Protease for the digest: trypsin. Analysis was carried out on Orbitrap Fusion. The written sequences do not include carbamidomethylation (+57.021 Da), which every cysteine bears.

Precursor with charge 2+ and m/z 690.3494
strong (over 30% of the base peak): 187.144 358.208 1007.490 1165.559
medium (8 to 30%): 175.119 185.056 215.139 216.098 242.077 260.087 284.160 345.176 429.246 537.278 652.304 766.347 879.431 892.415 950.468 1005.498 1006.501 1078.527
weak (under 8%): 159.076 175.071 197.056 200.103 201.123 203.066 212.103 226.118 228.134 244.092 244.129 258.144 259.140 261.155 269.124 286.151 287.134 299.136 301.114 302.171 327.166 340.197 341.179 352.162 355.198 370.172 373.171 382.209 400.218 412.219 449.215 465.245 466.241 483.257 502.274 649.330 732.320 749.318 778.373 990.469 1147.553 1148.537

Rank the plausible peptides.
TISAGALNDAYQR
Confidence in the match: confident, 99%
Also possible: none

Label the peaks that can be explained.
int SA (159.076); y1+ (175.119); a2+ (187.144); int AGA (200.103); int IS (201.123); b2+ (215.139); int SAG (216.098); int LN (228.134); b3-H2O+ (284.160); y2-NH3+ (286.151); int SAGA (287.134); int NDA (301.114); b3+ (302.171); b4-H2O+ (355.198); b5-H2O+ (412.219); y3-NH3+ (449.215); y3+ (466.241); b6-H2O+ (483.257); y4+ (537.278); y5+ (652.304); y6-NH3+ (749.318); y6+ (766.347); y7+ (879.431); y8+ (950.468); y9-NH3+ (990.469); y9+ (1007.490); y10+ (1078.527); y11-H2O+ (1147.553); y11-NH3+ (1148.537); y11+ (1165.559)
Probable co-eluting peptide: DSGILNEGYAPNK [z=2] - b2+ (203.066); b3+ (260.087); y2+ (261.155); y3+ (358.208); b4+ (373.171); y4+ (429.246); y6+ (649.330); y7+ (778.373); y8+ (892.415); y9+ (1005.498)